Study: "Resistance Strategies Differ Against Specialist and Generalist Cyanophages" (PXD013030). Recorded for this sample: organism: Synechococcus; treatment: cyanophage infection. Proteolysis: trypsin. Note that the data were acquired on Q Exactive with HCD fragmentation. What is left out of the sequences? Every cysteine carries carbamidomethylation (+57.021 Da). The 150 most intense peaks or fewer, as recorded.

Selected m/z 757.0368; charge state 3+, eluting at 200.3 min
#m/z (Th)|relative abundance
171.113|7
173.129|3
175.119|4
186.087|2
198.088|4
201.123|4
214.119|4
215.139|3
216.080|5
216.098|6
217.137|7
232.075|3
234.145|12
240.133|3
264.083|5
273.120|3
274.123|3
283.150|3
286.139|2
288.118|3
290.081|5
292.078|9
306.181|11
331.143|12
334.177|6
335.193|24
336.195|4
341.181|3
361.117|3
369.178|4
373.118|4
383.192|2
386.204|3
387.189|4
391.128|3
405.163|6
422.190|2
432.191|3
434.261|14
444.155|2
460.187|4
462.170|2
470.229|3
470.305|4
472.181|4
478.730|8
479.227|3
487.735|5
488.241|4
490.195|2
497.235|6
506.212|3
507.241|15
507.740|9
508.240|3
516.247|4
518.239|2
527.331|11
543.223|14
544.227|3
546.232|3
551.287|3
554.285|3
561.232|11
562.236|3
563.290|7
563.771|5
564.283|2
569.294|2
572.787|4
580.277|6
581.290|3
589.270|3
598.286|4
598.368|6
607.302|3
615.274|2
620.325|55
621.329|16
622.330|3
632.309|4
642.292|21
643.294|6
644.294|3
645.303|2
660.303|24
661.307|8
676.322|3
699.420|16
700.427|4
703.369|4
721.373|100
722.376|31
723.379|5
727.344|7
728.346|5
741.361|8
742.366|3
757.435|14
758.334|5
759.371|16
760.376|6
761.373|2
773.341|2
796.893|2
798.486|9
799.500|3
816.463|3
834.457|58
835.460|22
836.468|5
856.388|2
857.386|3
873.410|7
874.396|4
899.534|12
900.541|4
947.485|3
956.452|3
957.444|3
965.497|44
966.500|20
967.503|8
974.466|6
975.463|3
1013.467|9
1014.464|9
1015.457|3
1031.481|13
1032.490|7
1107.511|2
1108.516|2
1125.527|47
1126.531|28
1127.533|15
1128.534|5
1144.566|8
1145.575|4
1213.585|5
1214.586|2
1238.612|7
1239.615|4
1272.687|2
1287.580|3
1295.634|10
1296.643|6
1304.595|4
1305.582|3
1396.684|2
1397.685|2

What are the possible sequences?
VACETVVNTGLCMITGEVTSK
Estimated confidence: 99%

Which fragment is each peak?
234.145 y2 | 335.193 y3 | 434.261 y4 | 620.325 y6 | 721.373 y7 | 834.457 y8 | 965.497 y9 | 1125.527 y10 | 1238.612 y11 | 1295.634 y12 | 1396.684 y13 | 171.113 b2 | 331.143 b3 | 460.187 b4 | 561.232 b5 | 660.303 b6 | 759.371 b7 | 873.410 b8 | 974.466 b9 | 1031.481 b10 | 1144.566 b11 | 1304.595 b12 | 703.369 y7-H2O | 947.485 y9-H2O | 1107.511 y10-H2O | 796.893 y15-NH3^2+ | 543.223 b5-H2O | 642.292 b6-H2O | 741.361 b7-H2O | 856.388 b8-NH3 | 956.452 b9-H2O | 1013.467 b10-H2O | 1287.580 b12-NH3 | 432.191 a4 | 632.309 a6 | 173.129 int TV-CO | 198.088 int NT-H2O | 201.123 int TV | 214.119 int VN | 215.139 int IT | 216.098 int NT | 232.075 int AC | 264.083 int CM-CO | 273.120 int NTG | 274.123 int LC | 286.139 int GEV | 288.118 int TGE | 290.081 int CE | 292.078 int CM | 361.117 int ACE | 373.118 int CET-H2O | 386.204 int NTGL | 387.189 int TGEV | 391.128 int CET | 405.163 int LCM | 490.195 int CETV | 506.212 int CMIT | 336.195 y3 isotope | 544.227 b5-H2O isotope | 562.236 b5 isotope | 621.329 y6 isotope | 622.330 y6 2nd isotope | 643.294 b6-H2O isotope | 644.294 b6-H2O 2nd isotope | 645.303 b6-H2O 3rd isotope | 661.307 b6 isotope | 722.376 y7 isotope | 723.379 y7 2nd isotope | 742.366 b7-H2O isotope | 760.376 b7 isotope | 761.373 b7 2nd isotope | 835.460 y8 isotope | 836.468 y8 2nd isotope | 857.386 b8-NH3 isotope | 966.500 y9 isotope | 967.503 y9 2nd isotope | 975.463 b9 isotope | 1014.464 b10-H2O isotope | 1032.490 b10 isotope | 1108.516 y10-H2O isotope | 1126.531 y10 isotope | 1127.533 y10 2nd isotope | 1128.534 y10 3rd isotope | 1145.575 b11 isotope | 1239.615 y11 isotope | 1296.643 y12 isotope | 1397.685 y13 isotope